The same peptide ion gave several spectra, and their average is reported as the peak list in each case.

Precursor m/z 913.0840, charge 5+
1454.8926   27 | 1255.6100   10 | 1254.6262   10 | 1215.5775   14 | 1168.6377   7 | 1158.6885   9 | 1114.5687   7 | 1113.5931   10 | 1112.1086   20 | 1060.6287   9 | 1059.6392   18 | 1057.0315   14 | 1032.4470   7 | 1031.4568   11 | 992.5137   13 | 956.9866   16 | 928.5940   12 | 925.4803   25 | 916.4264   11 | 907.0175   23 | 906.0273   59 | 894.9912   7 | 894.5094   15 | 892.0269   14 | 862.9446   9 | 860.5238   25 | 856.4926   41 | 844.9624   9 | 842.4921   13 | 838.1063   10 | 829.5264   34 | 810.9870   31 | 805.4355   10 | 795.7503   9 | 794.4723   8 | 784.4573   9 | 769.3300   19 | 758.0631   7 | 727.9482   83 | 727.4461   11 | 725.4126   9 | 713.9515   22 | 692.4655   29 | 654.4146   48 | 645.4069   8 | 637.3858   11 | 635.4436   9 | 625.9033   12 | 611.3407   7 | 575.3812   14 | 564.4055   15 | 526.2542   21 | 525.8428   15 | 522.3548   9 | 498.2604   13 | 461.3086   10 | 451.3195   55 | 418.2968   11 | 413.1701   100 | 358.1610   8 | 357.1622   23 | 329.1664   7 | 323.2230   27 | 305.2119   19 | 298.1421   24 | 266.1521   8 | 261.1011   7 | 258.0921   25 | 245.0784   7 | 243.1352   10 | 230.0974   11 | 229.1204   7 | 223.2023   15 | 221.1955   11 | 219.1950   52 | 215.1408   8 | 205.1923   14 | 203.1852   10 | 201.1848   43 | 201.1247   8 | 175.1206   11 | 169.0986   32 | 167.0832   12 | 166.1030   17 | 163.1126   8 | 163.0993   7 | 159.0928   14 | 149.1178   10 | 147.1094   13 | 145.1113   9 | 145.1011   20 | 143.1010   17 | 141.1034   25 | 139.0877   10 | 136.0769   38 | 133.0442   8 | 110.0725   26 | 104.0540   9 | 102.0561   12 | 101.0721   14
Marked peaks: 413.17 PAED internal, 727.95 b8++, 906.03 b11++, 451.32 y1, 654.41 b7++, 856.49 b10++, 136.08 immonium Y, 829.53 y5, 692.47 y4, 1454.89 b8, 110.07 immonium H, 298.14 PAE internal, 357.16 PC(cam)V internal, 526.25 PAEDL internal, 1112.11 b15++, 305.21 tag ion, 1059.64 y7, 956.99 y15++, 564.41 y2, 525.84 b4++, 575.38 b5++, 1057.03 y17++, 992.51 y16++, 928.59 y6, 102.06 immonium E, 625.90 b6++, 805.44 y12++, 635.44 y3, 862.94 y13++, 1158.69 y8, 725.41 y11++, 1060.63 y7 iso1, 104.05 immonium M, 133.04 immonium C(cam), 358.16 EDL internal, 645.41 b7-H2O++, 1168.64 b16++
Peptide matches:
* (itraq8)-K(itraq8)LAEVTGFPC(cam)VPAEDLIEATSDC(cam)GAYVMVHGALK(itraq8) (0.99)
Calculated mass: 4560.3835 Da
Share of listed intensity explained: 50%
Bonds covered: 23 of 33
Organism: Escherichia coli

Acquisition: The sample was obtained from Escherichia coli. Precursors were fragmented using HCD.